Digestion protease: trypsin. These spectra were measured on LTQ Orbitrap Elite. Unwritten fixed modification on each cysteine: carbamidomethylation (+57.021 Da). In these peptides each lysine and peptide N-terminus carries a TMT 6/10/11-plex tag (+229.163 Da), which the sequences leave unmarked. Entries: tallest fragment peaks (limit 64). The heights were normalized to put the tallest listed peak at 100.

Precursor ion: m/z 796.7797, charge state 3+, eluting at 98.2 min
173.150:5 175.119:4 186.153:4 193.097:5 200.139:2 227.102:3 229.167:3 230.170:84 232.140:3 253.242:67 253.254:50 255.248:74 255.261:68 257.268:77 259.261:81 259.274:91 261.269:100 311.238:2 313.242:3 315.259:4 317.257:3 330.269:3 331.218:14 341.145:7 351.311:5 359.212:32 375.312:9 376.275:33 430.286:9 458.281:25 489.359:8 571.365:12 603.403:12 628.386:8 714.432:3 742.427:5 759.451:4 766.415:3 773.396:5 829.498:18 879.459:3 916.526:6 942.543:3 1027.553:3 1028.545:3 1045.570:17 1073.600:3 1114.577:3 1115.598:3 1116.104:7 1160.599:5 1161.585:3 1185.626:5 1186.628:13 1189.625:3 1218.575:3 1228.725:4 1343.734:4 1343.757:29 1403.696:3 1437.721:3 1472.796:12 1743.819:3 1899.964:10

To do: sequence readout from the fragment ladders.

The 3+ precursor ion, m/z 796.7797, has neutral mass 2387.317 Da.

y ladder from the C-terminus, baseline water + proton = 19.018:
y1 376.275: +357.257 = K(+229.16)
y2 489.359: +113.084 = L/I
y3 603.403: +114.044 = N
y5 829.498: +226.095 = possibly E + P
y6 916.526: +87.028 = S
y7 1045.570: +129.044 = E
y8 1160.599: +115.029 = maybe D
From the last y ion to the intact peptide (MH+): 1227.73 = a gap of unknown composition

b series, N-terminal end first, starting from the mass of a proton (1.007):
b1 359.212: +358.205 = E with the terminal +229.16
b2 458.281: +99.069 = V
b3 571.365: +113.084 = L/I
b4 628.386: +57.021 = G
b5 742.427: +114.041 = N
b7 1228.725: +486.298 = possibly E + K(+229.16)
b8 1343.757: +115.032 = maybe D
b9 1472.796: +129.039 = E
b? 1899.964: +427.168 = a gap of unknown composition
What remains between the final b ion and the whole peptide (MH+, less water)? 470.35 = possibly K(+229.16) + L/I

Putting the steps together: EVLGN<486.298><115.032>ES<226.095>NLK. This is not a full sequence. Leu and Ile weigh the same, so both are written L.

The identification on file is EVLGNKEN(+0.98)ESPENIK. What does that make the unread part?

486.298 = K(+229.16)E (calculated 486.300)
115.032 = N(+0.98) (calculated 115.027)
226.095 = PE (calculated 226.095)
Its calculated mass is 2387.315 Da, and the precursor gives 2387.317.

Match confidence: 99%
Interpreted peaks:
cleaved tag: 230.170
a1: 331.218
internal PEN: 341.145
b1: 359.212
y1: 376.275
a2: 430.286
b2: 458.281
y2: 489.359
b3: 571.365
y3: 603.403
b4: 628.386
y4-H2O: 714.432
b5: 742.427
y5: 829.498
y6: 916.526
y7-H2O: 1027.553
y7-NH3: 1028.545
y7: 1045.570
y8: 1160.599
b7: 1228.725
b8: 1343.757
b9: 1472.796
b13: 1899.964